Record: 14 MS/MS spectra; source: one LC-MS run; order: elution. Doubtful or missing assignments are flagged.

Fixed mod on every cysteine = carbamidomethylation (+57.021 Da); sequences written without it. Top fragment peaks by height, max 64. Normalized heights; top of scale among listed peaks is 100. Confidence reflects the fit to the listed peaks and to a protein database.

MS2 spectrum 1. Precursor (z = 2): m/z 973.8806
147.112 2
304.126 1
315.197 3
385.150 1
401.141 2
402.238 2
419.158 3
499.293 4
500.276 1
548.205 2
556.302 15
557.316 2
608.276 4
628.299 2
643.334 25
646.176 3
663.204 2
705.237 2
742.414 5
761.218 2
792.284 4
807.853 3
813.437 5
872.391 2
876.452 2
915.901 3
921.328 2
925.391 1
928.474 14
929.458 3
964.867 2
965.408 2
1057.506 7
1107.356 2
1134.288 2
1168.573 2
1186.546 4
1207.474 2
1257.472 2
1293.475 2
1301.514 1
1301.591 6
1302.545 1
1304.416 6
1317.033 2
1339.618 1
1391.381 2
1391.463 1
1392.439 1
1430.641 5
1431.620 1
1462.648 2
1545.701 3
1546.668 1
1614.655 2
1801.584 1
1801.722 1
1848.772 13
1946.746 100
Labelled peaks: 147.11 -> y(1)+ +K, 315.20 -> y(3)+ +PA, 402.24 -> y(4)+ +S, 499.29 -> y(5)+ +P, 556.30 -> y(6)+ +G, 643.33 -> y(7)+ +S, 742.41 -> y(8)+ +V, 813.44 -> y(9)+ +A, 928.47 -> y(10)+ +D, 1057.51 -> y(11)+ +E, 1186.55 -> y(12)+ +E, 1301.59 -> y(13)+ +D, 1430.64 -> y(14)+ +E, 646.18 -> b(5)+, 1304.42 -> b(11)+, 1391.46 -> b(12)+ +S, 1614.66 -> y(16)-H3PO4+, 807.85 -> y(16)-H3PO4++, 304.13 -> b(3)-H3PO4+, 419.16 -> b(4)-H3PO4+, 548.21 -> b(5)-H3PO4+, 792.28 -> b(7)-H3PO4+, 921.33 -> b(8)-H3PO4+, 1107.36 -> b(10)-H3PO4+, 1293.48 -> b(12)-H3PO4+, 964.87 -> precursor-H2O++, 1946.75 -> precursor+
Proposed peptide: SFS[Phospho]DEDEEDAVSGPSPAK
Certainty: fair
Alternatives: S[Phospho]FSDEDEEDAVSGPSPAK, speculative
These differ only in where the modification sits.
Measured neutral mass: 1945.747 Da

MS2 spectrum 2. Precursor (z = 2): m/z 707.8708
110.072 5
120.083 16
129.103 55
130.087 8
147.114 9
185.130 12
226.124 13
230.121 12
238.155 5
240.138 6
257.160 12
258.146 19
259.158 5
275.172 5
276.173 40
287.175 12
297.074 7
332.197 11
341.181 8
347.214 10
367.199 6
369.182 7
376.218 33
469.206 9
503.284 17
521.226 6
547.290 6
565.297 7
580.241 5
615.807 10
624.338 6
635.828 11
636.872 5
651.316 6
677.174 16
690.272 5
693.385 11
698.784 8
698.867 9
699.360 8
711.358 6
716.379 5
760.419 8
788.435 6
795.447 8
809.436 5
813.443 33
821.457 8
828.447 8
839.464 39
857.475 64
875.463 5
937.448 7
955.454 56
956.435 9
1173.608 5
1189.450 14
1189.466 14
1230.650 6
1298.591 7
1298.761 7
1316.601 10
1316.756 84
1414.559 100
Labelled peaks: 147.11 -> y(1)+ +K, 275.17 -> y(2)+ +Q, 376.22 -> y(3)+ +T, 955.45 -> y(8)+, 615.81 -> y(10)++ +FK, 185.13 -> b(2)+ +IA, 332.20 -> b(3)+ +F, 129.10 -> y(1)-H2O+, 130.09 -> y(1)-NH3+, 257.16 -> y(2)-H2O+, 258.15 -> y(2)-NH3+, 760.42 -> y(7)-H3PO4+, 857.48 -> y(8)-H3PO4+, 937.45 -> y(8)-H2O+, 828.45 -> b(8)-H3PO4+, 698.87 -> precursor-H2O++, 699.36 -> precursor-NH3++, 580.24 -> internal PTS[Phospho]TI, 120.08 -> imm F
Proposed peptide: IAFKPTS[Phospho]TITQK
Certainty: tentative
Alternatives: IAFKPTST[Phospho]ITQK, tentative; IAFKPT[Phospho]STITQK, speculative
These differ only in where the modification sits.
Measured neutral mass: 1413.727 Da

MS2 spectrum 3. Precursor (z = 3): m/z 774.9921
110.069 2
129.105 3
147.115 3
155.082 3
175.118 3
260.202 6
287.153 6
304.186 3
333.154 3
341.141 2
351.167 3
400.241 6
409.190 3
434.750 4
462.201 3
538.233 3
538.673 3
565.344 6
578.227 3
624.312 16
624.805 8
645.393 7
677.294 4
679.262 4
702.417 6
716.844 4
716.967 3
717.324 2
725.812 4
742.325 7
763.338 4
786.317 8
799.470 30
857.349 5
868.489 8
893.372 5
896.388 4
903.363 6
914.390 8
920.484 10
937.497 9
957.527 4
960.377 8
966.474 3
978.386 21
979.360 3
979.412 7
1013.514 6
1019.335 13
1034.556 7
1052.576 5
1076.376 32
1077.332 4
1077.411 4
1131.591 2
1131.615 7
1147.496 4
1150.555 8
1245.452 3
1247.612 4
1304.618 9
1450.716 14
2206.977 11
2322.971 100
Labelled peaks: 147.12 -> y(1)+ +K, 645.39 -> y(7)+, 702.42 -> y(8)+ +G, 799.47 -> y(9)+ +P, 400.24 -> y(9)++, 966.47 -> y(10)+ +S[Phospho], 1150.56 -> y(12)+ +PS, 1247.61 -> y(13)+ +P, 624.31 -> y(13)++, 1304.62 -> y(14)+ +G, 1019.34 -> b(9)+, 1076.38 -> b(10)+ +G, 679.26 -> b(13)++ +PPS, 868.49 -> y(10)-H3PO4+, 434.75 -> y(10)-H3PO4++, 1052.58 -> y(12)-H3PO4+, 978.39 -> b(10)-H3PO4+, 538.23 -> b(11)-H3PO4++, 742.33 -> precursor-H3PO4+++, 2322.97 -> precursor+
Proposed peptide: S[Phospho]SSSM[Oxidation]RESAGPPSS[Phospho]PGGSGALLK
Certainty: speculative
Alternatives: SS[Phospho]SSM[Oxidation]RESAGPPSS[Phospho]PGGSGALLK, speculative; SSS[Phospho]SM[Oxidation]RESAGPPSS[Phospho]PGGSGALLK, speculative; SSSSM[Oxidation]RES[Phospho]AGPPSS[Phospho]PGGSGALLK, speculative
These differ only in where the modification sits.
Measured neutral mass: 2321.954 Da

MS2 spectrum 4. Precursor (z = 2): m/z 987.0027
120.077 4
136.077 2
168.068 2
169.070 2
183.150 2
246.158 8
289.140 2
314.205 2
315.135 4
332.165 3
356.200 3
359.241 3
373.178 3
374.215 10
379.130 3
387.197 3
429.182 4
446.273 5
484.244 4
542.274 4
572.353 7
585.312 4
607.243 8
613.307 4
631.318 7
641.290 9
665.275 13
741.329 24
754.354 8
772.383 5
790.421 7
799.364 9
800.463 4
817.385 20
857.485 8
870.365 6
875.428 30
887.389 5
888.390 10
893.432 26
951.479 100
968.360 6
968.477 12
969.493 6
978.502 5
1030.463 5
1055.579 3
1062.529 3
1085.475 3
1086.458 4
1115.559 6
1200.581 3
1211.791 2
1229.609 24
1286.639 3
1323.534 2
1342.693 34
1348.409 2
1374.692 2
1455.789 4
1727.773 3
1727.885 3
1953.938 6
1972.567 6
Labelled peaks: 246.16 -> y(2)+ +AR, 359.24 -> y(3)+ +I, 572.35 -> y(5)+ +NV, 800.46 -> y(7)+ +LD, 857.49 -> y(8)+ +G, 1115.56 -> y(10)+ +EE, 1229.61 -> y(11)+ +N, 1342.69 -> y(12)+ +L, 1455.79 -> y(13)+ +I, 951.48 -> y(17)++, 631.32 -> b(6)+, 1286.64 -> b(12)+, 1727.89 -> b(16)+, 969.49 -> y(9)-NH3+, 613.31 -> b(6)-H2O+, 978.50 -> precursor-NH3++
Proposed peptide: ASLDMILNEEGLDNVIAR
Certainty: firm
Modified residues: none
Formula: C83H141N23O30S
Intensity explained: 42%
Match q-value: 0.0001
Measured neutral mass: 1971.991 Da

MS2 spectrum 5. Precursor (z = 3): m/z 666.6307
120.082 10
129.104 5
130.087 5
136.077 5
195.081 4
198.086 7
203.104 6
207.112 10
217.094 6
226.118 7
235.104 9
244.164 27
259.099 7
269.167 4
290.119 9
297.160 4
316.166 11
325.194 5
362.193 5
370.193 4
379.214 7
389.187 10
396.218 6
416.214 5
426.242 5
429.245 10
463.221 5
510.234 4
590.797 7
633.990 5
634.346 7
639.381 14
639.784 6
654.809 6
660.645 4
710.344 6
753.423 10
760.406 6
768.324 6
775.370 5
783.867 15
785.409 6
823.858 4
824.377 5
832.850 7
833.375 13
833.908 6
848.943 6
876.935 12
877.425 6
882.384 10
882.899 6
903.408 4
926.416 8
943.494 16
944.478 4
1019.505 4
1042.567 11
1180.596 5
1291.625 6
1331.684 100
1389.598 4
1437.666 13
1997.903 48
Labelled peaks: 379.21 -> y(3)+ +FGR, 639.78 -> y(11)++, 768.32 -> y(13)++ +EQ, 832.85 -> y(14)++ +E, 882.38 -> y(15)++ +V, 235.10 -> b(2)+ +FS, 463.22 -> b(4)+ +VE, 1180.60 -> y(11)-H3PO4+, 590.80 -> y(11)-H3PO4++, 1389.60 -> y(12)-NH3+, 654.81 -> y(12)-H3PO4++, 1437.67 -> y(13)-H3PO4+, 783.87 -> y(14)-H3PO4++, 823.86 -> y(14)-H2O++, 876.94 -> y(16)-H3PO4++, 217.09 -> b(2)-H2O+, 316.17 -> b(3)-H2O+, 207.11 -> a(2)+, 426.24 -> internal APTR, 120.08 -> imm F, 136.08 -> imm Y
Proposed peptide: FSVEEQGSYAPTRS[Phospho]FGR
Certainty: tentative
Alternatives: FSVEEQGS[Phospho]YAPTRSFGR, speculative; FSVEEQGSYAPT[Phospho]RSFGR, speculative
These differ only in where the modification sits.
Measured neutral mass: 1996.870 Da

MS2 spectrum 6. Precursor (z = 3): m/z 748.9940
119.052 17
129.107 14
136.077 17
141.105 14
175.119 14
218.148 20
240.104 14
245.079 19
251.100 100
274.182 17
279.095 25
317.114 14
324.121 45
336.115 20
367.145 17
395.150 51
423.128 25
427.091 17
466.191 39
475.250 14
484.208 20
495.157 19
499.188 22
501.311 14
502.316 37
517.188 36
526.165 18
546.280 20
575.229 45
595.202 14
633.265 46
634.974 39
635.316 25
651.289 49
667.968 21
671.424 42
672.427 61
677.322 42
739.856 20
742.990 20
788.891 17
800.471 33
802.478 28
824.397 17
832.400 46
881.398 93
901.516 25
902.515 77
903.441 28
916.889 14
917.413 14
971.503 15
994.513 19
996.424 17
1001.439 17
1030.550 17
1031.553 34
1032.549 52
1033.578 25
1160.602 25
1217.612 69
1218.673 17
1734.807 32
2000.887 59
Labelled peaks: 218.15 -> y(2)+ +AK, 475.25 -> y(4)+ +EQ, 546.28 -> y(5)+ +A, 677.32 -> y(6)+ +M, 824.40 -> y(7)+ +F, 994.51 -> y(9)+ +LG, 881.40 -> y(16)++, 916.89 -> y(17)++ +A, 2000.89 -> y(19)+ +PA, 245.08 -> b(2)+ +ED, 484.21 -> b(5)+ +PAA, 788.89 -> y(15)-H3PO4++, 832.40 -> y(16)-H3PO4++, 1734.81 -> y(17)-H3PO4+, 903.44 -> y(18)-H3PO4++, 324.12 -> b(3)-H2O+, 395.15 -> b(4)-H2O+, 466.19 -> b(5)-H2O+, 742.99 -> precursor-H2O+++
Proposed peptide: EDPAASGS[Phospho]GNRELGFMAEQAK
Certainty: good
Modified residues: phosphorylation on S8
Formula: C89H142N27O37PS
Intensity explained: 32%
Measured neutral mass: 2243.960 Da

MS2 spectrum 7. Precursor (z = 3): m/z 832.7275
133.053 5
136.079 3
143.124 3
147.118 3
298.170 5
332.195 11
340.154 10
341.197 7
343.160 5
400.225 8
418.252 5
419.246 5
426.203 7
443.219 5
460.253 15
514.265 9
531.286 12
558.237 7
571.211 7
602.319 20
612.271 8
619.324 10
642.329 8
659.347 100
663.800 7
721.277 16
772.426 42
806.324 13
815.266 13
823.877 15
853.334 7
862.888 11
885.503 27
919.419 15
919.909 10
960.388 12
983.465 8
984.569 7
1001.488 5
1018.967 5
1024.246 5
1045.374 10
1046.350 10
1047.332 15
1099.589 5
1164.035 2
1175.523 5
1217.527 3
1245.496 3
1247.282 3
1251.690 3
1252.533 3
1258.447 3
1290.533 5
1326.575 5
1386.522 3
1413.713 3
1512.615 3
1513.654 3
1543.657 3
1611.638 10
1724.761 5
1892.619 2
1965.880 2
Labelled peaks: 332.20 -> y(3)+ +GQK, 460.25 -> y(4)+ +Q, 531.29 -> y(5)+ +A, 602.32 -> y(6)+ +A, 659.35 -> y(7)+ +G, 772.43 -> y(8)+ +L, 885.50 -> y(9)+ +L, 984.57 -> y(10)+ +V, 1217.53 -> b(11)+, 1512.62 -> b(13)+ +S[Phospho]Q, 1611.64 -> b(14)+ +V, 1724.76 -> b(15)+ +L, 1965.88 -> b(18)+ +LGA, 443.22 -> y(4)-NH3+, 514.27 -> y(5)-NH3+, 642.33 -> y(7)-NH3+, 983.47 -> b(9)-H2O+, 1513.65 -> b(14)-H3PO4+
Proposed peptide: AVPTNEELM[Oxidation]ESS[Phospho]QVLLGAAQGQK
Certainty: fair
Alternatives: AVPTNEELM[Oxidation]ES[Phospho]SQVLLGAAQGQK, speculative
These differ only in where the modification sits.
Measured neutral mass: 2495.161 Da

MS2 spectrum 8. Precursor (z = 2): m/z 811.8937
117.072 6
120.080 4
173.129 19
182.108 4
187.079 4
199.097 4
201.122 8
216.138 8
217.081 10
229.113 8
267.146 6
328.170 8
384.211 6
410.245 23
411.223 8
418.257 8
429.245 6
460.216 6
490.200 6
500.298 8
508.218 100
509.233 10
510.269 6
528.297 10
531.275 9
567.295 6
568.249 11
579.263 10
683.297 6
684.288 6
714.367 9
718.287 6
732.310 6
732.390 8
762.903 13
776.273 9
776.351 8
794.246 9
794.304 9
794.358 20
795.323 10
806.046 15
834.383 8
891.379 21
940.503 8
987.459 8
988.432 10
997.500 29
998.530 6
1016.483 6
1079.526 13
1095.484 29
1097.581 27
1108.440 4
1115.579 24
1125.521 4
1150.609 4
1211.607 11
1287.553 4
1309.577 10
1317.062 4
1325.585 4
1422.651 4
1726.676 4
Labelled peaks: 508.22 -> y(4)+, 579.26 -> y(5)+ +A, 834.38 -> y(8)+ +GPT, 1095.48 -> y(11)+ +GFG, 1309.58 -> y(13)+ +DV, 1422.65 -> y(14)+ +L, 201.12 -> b(2)+ +TV, 528.30 -> b(5)+ +LDV, 732.39 -> b(7)+ +GF, 1115.58 -> b(12)+, 216.14 -> y(2)-H3PO4+, 410.25 -> y(4)-H3PO4+, 490.20 -> y(4)-H2O+, 940.50 -> y(10)-H3PO4+, 997.50 -> y(11)-H3PO4+, 1211.61 -> y(13)-H3PO4+, 411.22 -> b(4)-H2O+, 1097.58 -> b(12)-H2O+, 173.13 -> a(2)+, 762.90 -> precursor-H3PO4++, 120.08 -> imm F
Proposed peptide: TVLDVGFGGPTAPPS[Phospho]K
Certainty: firm
Modified residues: phosphorylation on S15
Formula: C70H112N17O25P
Intensity explained: 52%
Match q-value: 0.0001
Measured neutral mass: 1621.773 Da

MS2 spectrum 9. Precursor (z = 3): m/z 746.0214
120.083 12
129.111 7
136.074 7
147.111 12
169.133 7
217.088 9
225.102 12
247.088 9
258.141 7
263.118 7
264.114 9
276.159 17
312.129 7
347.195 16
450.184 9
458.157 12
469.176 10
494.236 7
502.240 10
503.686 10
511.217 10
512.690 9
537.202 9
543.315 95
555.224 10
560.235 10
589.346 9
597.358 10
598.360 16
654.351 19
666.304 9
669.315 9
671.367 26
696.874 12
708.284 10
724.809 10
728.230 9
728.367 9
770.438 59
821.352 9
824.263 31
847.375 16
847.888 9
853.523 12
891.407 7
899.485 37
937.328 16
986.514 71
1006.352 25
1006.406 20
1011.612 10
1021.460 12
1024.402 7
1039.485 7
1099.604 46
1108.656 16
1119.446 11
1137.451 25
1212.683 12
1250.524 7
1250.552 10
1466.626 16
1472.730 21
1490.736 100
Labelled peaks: 147.11 -> y(1)+ +K, 276.16 -> y(2)+ +E, 347.20 -> y(3)+ +A, 543.32 -> y(5)+ +PV, 671.37 -> y(6)+ +Q, 770.44 -> y(7)+ +V, 899.49 -> y(8)+ +E, 986.51 -> y(9)+ +S, 1099.60 -> y(10)+ +L, 1212.68 -> y(11)+ +L, 225.10 -> b(2)+ +SH, 312.13 -> b(3)+ +S, 824.26 -> b(8)+, 937.33 -> b(9)+ +I, 469.18 -> b(9)++, 512.69 -> b(10)++ +S, 1137.45 -> b(11)+ +L, 1250.55 -> b(12)+ +L, 1466.63 -> b(14)+ +SE, 847.38 -> b(16)++ +VQ, 258.14 -> y(2)-H2O+, 654.35 -> y(6)-NH3+, 555.22 -> b(6)-H3PO4+, 1006.35 -> b(10)-H2O+, 503.69 -> b(10)-H2O++, 1039.49 -> b(11)-H3PO4+, 1119.45 -> b(11)-H2O+, 560.24 -> b(11)-H2O++, 724.81 -> b(14)-H2O++
Proposed peptide: SHSS[Phospho]SSGNISLLSEVQPVAEK
Certainty: speculative
Alternatives: SHSSS[Phospho]SGNISLLSEVQPVAEK, speculative; SHSSSS[Phospho]GNISLLSEVQPVAEK, speculative
These differ only in where the modification sits.
Measured neutral mass: 2235.042 Da

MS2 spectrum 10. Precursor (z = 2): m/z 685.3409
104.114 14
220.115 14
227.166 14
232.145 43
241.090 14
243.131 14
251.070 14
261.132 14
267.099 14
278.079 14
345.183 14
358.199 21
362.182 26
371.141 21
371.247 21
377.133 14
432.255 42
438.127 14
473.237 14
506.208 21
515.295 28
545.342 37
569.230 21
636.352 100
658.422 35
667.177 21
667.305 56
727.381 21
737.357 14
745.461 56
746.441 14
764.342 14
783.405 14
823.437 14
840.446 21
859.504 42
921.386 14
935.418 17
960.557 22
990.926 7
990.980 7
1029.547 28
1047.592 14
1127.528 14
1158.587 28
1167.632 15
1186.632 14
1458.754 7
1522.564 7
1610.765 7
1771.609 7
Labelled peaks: 432.26 -> y(4)+, 545.34 -> y(5)+ +L, 658.42 -> y(6)+ +L, 745.46 -> y(7)+ +S, 859.50 -> y(8)+ +N, 960.56 -> y(9)+ +T, 1127.53 -> y(10)+ +S[Phospho], 243.13 -> b(2)+ +LE, 515.30 -> y(10)-H3PO4++, 840.45 -> b(8)-H3PO4+, 921.39 -> b(8)-NH3+, 636.35 -> precursor-H3PO4++
Proposed peptide: LES[Phospho]TNSLLSIGR
Certainty: good
Modified residues: phosphorylation on S3
Formula: C54H97N16O23P
Intensity explained: 39%
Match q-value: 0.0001
Measured neutral mass: 1368.667 Da

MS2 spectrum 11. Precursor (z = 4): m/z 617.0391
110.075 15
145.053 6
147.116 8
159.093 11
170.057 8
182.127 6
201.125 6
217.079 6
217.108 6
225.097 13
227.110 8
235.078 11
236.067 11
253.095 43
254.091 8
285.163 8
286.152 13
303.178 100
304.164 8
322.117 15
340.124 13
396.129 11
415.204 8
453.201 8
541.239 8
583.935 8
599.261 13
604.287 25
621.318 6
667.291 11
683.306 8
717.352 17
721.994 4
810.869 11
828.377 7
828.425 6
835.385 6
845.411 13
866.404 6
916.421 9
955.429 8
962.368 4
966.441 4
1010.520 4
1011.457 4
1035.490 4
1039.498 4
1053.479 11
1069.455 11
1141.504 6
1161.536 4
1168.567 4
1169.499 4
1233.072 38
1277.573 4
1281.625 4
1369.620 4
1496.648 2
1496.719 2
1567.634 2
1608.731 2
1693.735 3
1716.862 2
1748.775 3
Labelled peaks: 303.18 -> y(2)+ +QR, 604.29 -> y(4)+ +WD, 845.41 -> y(6)+ +QI, 835.39 -> y(12)++, 253.10 -> b(2)+ +DH, 340.12 -> b(3)+ +S, 453.20 -> b(4)+ +L, 227.11 -> b(4)++, 810.87 -> b(13)++, 1748.78 -> b(14)+ +Q, 683.31 -> b(16)+++ +IW, 286.15 -> y(2)-NH3+, 235.08 -> b(2)-H2O+, 322.12 -> b(3)-H2O+, 225.10 -> a(2)+, 1233.07 -> precursor++, 201.13 -> internal SL, 159.09 -> imm W
Proposed peptide: DHSLVDETDRHWEQIWDQR
Certainty: firm
Modified residues: none
Formula: C106H153N33O36
Intensity explained: 53%
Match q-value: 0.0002
Measured neutral mass: 2464.127 Da

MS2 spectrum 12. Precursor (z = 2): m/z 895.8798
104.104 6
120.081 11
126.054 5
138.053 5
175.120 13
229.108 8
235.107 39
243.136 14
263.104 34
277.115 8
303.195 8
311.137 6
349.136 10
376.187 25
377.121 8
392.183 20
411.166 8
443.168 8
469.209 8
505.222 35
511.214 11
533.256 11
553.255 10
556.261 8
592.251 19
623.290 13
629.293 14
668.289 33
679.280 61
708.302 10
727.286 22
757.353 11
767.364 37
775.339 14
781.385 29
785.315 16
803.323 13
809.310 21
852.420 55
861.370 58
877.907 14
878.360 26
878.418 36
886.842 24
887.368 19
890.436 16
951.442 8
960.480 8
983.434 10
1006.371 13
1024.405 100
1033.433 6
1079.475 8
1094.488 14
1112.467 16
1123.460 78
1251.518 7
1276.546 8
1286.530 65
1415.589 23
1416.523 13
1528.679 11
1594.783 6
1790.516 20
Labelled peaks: 175.12 -> y(1)+ +R, 592.25 -> y(4)+ +CEQ, 679.28 -> y(5)+ +S, 1024.41 -> y(8)+ +ESE, 1123.46 -> y(9)+ +V, 1286.53 -> y(10)+ +Y, 1415.59 -> y(11)+ +E, 708.30 -> y(11)++, 1528.68 -> y(12)+ +L, 263.10 -> b(2)+ +DF, 376.19 -> b(3)+ +L, 505.22 -> b(4)+ +E, 668.29 -> b(5)+ +Y, 767.36 -> b(6)+ +V, 983.43 -> b(8)+ +ES, 1112.47 -> b(9)+ +E, 1006.37 -> y(8)-H2O+, 1094.49 -> b(9)-H2O+, 235.11 -> a(2)+, 887.37 -> precursor-NH3++, 243.14 -> internal LE, 392.18 -> internal EYV, 120.08 -> imm F
Proposed peptide: DFLEYVESESCEQR
Certainty: firm
Modified residues: only the fixed ones
Formula: C75H111N19O30S
Intensity explained: 54%
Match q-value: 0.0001
Measured neutral mass: 1789.745 Da

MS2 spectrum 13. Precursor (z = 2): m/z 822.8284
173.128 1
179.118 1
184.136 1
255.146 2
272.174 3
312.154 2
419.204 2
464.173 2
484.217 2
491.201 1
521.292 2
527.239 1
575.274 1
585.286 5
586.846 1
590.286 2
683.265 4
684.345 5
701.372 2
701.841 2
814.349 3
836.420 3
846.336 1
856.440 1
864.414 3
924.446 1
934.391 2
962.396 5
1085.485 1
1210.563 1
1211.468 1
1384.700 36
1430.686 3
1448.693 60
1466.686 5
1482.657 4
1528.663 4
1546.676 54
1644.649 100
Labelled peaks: 272.17 -> y(2)+ +PR, 419.20 -> y(3)+ +M[Oxidation], 683.27 -> y(5)+ +PS[Phospho], 846.34 -> y(6)+ +Y, 962.40 -> b(8)+, 255.15 -> y(2)-NH3+, 585.29 -> y(5)-H3PO4+, 1085.49 -> y(8)-H2O+, 590.29 -> y(10)-H3PO4++, 701.37 -> b(7)-H3PO4+, 864.41 -> b(8)-H3PO4+
Proposed peptide: S[Phospho]LSSSTRYPS[Phospho]M[Oxidation]PR
Certainty: fair
Alternatives: SLS[Phospho]SSTRYPS[Phospho]M[Oxidation]PR, speculative
These differ only in where the modification sits.
Measured neutral mass: 1643.642 Da

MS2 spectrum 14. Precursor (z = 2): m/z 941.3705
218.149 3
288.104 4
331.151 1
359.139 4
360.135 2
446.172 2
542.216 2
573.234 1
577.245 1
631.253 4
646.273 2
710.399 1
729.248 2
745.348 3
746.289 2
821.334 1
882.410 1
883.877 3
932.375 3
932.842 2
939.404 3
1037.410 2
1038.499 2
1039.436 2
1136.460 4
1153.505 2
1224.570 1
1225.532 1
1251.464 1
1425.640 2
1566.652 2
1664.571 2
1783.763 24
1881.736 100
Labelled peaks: 218.15 -> y(2)+ +AK, 577.25 -> y(5)+ +DED, 1037.41 -> y(9)+, 1136.46 -> y(10)+ +V, 288.10 -> b(2)+ +[Acetyl]-MN, 359.14 -> b(3)+ +A, 446.17 -> b(4)+ +S, 631.25 -> b(6)+ +NA, 746.29 -> b(7)+ +D, 1039.44 -> b(10)+ +VGH, 1664.57 -> b(15)+, 646.27 -> y(6)-H3PO4+, 745.35 -> y(7)-H3PO4+, 882.41 -> y(8)-H3PO4+, 939.40 -> y(9)-H3PO4+, 1038.50 -> y(10)-H3PO4+, 1153.51 -> y(11)-H3PO4+, 1224.57 -> y(12)-H3PO4+, 1425.64 -> y(14)-H3PO4+, 729.25 -> b(7)-NH3+, 932.38 -> precursor-H2O++, 932.84 -> precursor-NH3++, 1881.74 -> precursor+
Proposed peptide: [Acetyl]-MNASNADVGHVS[Phospho]DEDAK
Certainty: firm
Modified residues: acetylation on the N-terminus and phosphorylation on S12
Formula: C71H113N22O34PS
Intensity explained: 80%
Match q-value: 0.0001
Measured neutral mass: 1880.726 Da

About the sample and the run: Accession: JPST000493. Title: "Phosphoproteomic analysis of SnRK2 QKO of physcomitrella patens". The study looks for phosphoproteins that act downstream of SnRK2 protein kinases in abscisic acid (ABA) signalling in the moss Physcomitrella patens. Phosphoproteomes of a SnRK2 quadruple knockout mutant were measured by label-free LC-MS/MS, presumably alongside wild type. Recorded for this sample: organism: Physcomitrella patens. Enzymatic digestion was performed using trypsin. Analysis was carried out on TripleTOF 5600.